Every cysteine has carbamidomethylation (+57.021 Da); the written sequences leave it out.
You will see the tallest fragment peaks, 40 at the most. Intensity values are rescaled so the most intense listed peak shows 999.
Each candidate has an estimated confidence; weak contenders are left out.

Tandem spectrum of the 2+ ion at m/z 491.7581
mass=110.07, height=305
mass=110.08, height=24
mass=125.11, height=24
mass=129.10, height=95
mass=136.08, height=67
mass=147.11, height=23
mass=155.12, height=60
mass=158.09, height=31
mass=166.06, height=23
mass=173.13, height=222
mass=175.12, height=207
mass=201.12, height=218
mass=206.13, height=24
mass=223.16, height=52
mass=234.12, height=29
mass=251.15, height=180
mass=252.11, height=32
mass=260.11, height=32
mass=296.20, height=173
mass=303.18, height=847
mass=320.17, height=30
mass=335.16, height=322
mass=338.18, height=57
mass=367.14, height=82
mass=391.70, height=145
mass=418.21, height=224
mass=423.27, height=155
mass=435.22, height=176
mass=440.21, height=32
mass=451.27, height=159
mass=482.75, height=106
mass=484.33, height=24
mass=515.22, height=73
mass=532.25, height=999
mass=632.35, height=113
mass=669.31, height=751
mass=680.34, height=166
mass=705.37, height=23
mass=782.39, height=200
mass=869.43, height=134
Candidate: LSLHNDGAR [high]
PTMs: none; Calculated mass: 981.4992 Da; Explained intensity: 91%; Protein: Volume-regulated anion channel subunit LRRC8E (LRRC8E, Q6NSJ5); Order not fixed by the main ion series: G7-A8
Annotation:
ion	m/z
imm. H	110.07
y1-NH3	158.09
a2	173.13
y1	175.12
b2	201.12
internal-LH-CO	223.16
internal-LH	251.15
internal-HN	252.11
b3-H2O	296.20
y3	303.18
internal-SLH-H2O	320.17
y6 2+	335.16
internal-SLH	338.18
internal-HND	367.14
y7 2+	391.70
y4	418.21
a4	423.27
y8 2+	435.22
b4	451.27
prec-H2O 2+	482.75
y5-NH3	515.22
y5	532.25
y6	669.31
b6	680.34
y7	782.39
y8	869.43

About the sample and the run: The sample is from Homo sapiens. The sample was digested using trypsin. Acquired with HCD fragmentation.